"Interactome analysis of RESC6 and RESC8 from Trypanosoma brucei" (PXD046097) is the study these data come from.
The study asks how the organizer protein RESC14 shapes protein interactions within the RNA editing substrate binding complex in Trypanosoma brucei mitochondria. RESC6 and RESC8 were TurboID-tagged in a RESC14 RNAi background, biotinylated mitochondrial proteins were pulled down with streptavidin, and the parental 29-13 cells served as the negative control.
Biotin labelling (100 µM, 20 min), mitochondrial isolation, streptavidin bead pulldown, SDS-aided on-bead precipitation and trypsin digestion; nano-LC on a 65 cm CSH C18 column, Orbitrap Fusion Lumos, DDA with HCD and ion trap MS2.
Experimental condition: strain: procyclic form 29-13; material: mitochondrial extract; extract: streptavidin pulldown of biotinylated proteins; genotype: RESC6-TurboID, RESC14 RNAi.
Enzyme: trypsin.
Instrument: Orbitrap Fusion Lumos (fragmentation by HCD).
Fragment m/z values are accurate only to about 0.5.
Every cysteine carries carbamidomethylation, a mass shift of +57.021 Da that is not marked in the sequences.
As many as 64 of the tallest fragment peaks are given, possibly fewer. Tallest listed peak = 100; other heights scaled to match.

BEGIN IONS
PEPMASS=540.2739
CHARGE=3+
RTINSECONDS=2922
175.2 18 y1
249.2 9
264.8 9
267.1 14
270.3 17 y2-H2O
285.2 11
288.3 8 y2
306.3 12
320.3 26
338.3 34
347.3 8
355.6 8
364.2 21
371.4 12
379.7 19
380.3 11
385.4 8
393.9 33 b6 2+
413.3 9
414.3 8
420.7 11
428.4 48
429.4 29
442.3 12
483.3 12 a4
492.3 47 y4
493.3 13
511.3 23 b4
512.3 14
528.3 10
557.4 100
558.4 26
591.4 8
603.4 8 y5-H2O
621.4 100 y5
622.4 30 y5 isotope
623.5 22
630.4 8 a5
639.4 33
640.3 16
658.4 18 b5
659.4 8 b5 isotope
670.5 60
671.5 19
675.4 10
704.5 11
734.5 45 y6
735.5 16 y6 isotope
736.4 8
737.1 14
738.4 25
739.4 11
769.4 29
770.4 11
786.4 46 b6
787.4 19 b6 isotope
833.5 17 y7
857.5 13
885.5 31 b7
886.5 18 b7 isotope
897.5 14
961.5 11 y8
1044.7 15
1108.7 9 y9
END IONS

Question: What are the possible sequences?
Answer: FPEHFQVIEGM[Oxidation]IR (confidence 99%)

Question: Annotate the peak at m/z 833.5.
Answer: Ion y7 is the peak at m/z 833.5: the last 7 residues (VIEGMIR), charge 1+.

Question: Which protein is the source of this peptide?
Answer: Uncharacterized protein (Tb06.28P18.1040, Q585M2), residues 246 to 258.

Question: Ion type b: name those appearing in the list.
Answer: b4, b5, b6 and b7.

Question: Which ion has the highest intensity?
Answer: The signal at m/z 621.4 is annotated y5: the last 5 residues (EGMIR), charge 1+.